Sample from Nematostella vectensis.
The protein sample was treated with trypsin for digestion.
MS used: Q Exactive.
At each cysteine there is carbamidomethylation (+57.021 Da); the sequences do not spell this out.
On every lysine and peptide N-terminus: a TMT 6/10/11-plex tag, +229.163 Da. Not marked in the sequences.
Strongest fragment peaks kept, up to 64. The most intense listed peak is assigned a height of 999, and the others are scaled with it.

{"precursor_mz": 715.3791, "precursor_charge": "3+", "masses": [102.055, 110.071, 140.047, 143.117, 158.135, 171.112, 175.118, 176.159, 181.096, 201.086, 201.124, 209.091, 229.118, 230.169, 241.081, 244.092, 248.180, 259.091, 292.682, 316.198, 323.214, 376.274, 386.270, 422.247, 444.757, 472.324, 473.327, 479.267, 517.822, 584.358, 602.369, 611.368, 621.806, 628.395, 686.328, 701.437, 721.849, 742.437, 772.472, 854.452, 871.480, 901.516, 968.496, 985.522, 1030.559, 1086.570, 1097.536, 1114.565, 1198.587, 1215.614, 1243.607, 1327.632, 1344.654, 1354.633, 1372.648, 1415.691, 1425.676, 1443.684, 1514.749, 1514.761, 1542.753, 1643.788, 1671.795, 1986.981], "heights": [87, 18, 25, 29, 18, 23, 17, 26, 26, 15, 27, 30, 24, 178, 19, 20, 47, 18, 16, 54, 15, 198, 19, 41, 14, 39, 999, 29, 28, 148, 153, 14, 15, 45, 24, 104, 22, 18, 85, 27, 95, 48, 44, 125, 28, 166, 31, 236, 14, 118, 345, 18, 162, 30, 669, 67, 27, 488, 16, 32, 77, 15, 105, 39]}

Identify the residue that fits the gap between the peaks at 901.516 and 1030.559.
The residue matching the gap of 129.043 is glutamate (E), residue mass 129.043.

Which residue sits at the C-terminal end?
Lysine (K)

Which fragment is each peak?
y1 = 376.274, y2 = 473.327, y3 = 602.369, y4 = 701.437, y5 = 772.472, y6 = 901.516, y7 = 1030.559, b1 = 386.270, b3 = 628.395, b4 = 742.437, b5 = 871.480, b6 = 985.522, b7 = 1114.565, b8 = 1243.607, b9 = 1372.648, b10 = 1443.684, b11 = 1542.753, b12 = 1671.795, y3-18 = 584.358, y3-18^2 = 292.682, b3-17 = 611.368, b5-17 = 854.452, b6-17 = 968.496, b7-17 = 1097.536, b9-18 = 1354.633, b10-18 = 1425.676, a7 = 1086.570, a8 = 1215.614, a9 = 1344.654, a10 = 1415.691, a11 = 1514.761, int AV-28 = 143.117, int AV = 171.112, int EA = 201.086, int VE-28 = 201.124, int VE = 229.118, int EE-18 = 241.081, int EN = 244.092, int EE = 259.091, imm E = 102.055, whole tag = 230.169

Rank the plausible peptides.
RLENENEEEAVEPK
Conf.: confident